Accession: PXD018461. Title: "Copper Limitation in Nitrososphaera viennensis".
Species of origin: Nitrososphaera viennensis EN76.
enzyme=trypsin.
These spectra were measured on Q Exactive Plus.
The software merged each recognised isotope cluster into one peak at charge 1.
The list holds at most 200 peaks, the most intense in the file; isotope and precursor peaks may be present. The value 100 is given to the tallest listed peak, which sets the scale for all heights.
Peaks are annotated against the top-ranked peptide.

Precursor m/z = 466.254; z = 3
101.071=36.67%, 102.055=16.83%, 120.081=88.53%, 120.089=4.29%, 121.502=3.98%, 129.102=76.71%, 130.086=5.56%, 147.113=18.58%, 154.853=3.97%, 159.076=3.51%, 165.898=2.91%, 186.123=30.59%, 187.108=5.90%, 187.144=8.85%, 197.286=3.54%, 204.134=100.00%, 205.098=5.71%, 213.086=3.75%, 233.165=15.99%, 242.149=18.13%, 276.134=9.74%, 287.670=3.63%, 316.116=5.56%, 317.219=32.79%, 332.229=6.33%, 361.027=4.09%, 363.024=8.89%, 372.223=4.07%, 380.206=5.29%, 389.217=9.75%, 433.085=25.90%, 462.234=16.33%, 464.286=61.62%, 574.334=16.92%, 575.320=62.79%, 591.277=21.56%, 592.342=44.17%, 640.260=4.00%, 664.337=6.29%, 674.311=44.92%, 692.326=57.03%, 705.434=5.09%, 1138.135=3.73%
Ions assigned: y1 +K = 147.113, y2 +G = 204.134, y3 +I = 317.219, y4 +F = 464.286, y5 +Q = 592.342, y6 +L = 705.434, b4 = 462.234, b5 +E = 591.277, b6 +T = 692.326, y1-H2O = 129.102, y1-NH3 = 130.086, y2-H2O = 186.123, y2-NH3 = 187.108, y5-NH3 = 575.320, b6-H2O = 674.311, int(FG) = 205.098, int(LQ) = 242.149, int(QF) = 276.134, int(GEE) = 316.116, int(LQF) = 389.217, Imm-Q = 101.071, Imm-E = 102.055, Imm-F = 120.081
Candidate peptides:
1. KFGEETLQFIGK (99%)
PTMs: none | Chemical formula: C65H101N15O19 | Monoisotopic mass: 1395.7398 Da | Intensity explained: 85% | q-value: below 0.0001 | Protein: Putative Sm-like ribonucleoprotein, core (Modular protein) (NVIE_022540, A0A060HMY4) | Protein positions: 72-83 | Species: Nitrososphaera viennensis | Residues whose order the peaks leave open: K1-E4